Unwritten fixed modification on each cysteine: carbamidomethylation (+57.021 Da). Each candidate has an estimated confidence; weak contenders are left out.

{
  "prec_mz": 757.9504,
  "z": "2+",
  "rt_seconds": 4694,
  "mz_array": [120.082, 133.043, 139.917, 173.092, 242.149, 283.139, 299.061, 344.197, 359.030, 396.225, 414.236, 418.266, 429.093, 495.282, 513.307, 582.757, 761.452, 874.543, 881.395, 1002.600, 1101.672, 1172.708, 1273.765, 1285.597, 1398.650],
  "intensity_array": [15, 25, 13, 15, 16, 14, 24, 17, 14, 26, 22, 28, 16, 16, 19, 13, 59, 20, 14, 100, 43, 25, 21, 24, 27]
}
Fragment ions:
418.266 → y4
761.452 → y7
874.543 → y8
1002.600 → y10
1101.672 → y11
1172.708 → y12
1273.765 → y13
242.149 → b3
414.236 → b5
513.307 → b6
396.225 → b5-18
173.092 → int(TA)
344.197 → int(PFV)
120.082 → Imm-F
Putative IDs:
* GAITAVGALPFVIGTK | 0.90
Formula: C71H119N17O19 | Calculated mass: 1513.8868 Da | Error: -0.4 ppm | Intensity explained: 68% | Cleavages seen: 7 of 15 | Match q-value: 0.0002 | From protein: Catalase (AO090701000158, Q2U962) | Location: 579-594 | Protein's organism: Aspergillus oryzae | Observed mass: 1513.886 Da | Stretches of unproven order: G1-I3, G7-A8, P10-V12, I13-K16

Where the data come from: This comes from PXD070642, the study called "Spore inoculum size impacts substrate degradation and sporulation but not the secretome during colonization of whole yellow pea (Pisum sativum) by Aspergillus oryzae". Organisms in this study: Lathyrus oleraceus and Aspergillus oryzae RIB40. Sample conditions: material: aqueous extract of colonized pea; time: 7 days; medium: whole yellow pea (solid-state fermentation). Proteolytic enzyme: trypsin. Acquisition was done on Orbitrap Exploris 480.